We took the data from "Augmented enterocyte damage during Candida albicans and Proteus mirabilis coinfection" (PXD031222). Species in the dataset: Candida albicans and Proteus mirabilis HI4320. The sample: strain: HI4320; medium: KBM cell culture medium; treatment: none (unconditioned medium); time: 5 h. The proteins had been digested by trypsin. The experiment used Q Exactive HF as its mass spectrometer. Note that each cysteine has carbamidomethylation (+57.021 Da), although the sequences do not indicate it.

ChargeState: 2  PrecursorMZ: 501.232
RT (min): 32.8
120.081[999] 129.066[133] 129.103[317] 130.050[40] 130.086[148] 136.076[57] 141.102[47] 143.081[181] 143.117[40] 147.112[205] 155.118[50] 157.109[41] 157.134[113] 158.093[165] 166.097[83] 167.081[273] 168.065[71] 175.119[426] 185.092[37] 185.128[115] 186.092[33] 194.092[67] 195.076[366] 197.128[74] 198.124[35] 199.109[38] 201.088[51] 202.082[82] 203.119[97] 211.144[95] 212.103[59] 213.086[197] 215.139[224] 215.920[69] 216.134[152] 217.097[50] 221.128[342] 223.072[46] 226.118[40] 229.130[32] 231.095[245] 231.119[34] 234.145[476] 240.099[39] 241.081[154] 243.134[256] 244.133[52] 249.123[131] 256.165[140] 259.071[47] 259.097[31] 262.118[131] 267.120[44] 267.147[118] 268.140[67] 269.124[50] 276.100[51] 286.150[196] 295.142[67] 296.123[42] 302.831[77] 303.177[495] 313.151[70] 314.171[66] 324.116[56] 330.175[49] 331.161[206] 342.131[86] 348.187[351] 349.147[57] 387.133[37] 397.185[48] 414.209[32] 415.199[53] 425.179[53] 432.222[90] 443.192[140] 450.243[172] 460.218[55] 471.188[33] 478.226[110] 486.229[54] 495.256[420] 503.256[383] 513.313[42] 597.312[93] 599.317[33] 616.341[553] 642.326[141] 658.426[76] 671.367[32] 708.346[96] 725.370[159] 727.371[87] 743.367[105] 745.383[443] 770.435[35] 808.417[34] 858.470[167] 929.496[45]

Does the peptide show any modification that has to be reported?
No, none.

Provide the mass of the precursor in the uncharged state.
It comes to 1000.449 Da, via (m/z − 1.00728) × 2.

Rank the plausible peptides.
1) EETFFNSK [0.99]

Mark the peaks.
immonium F 120.081; y1-H2O+ 129.103; y1-NH3+ 130.086; y1+ 147.112; y2-H2O+ 216.134; a2+ 231.095; y2+ 234.145; b2-H2O+ 241.081; y5-NH3++ 313.151; y3-H2O+ 330.175; y3-NH3+ 331.161; b3-H2O+ 342.131; y3+ 348.187; internal FNS 349.147; y4-NH3+ 478.226; y4+ 495.256; y5+ 642.326; y6+ 743.367
Probably co-isolated: AALELAEQR (2+), giving b2+ 143.081; y1+ 175.119; b3+ 256.165; y2+ 303.177; y3+ 432.222; y4+ 503.256; y5+ 616.341; y6+ 745.383; y7+ 858.470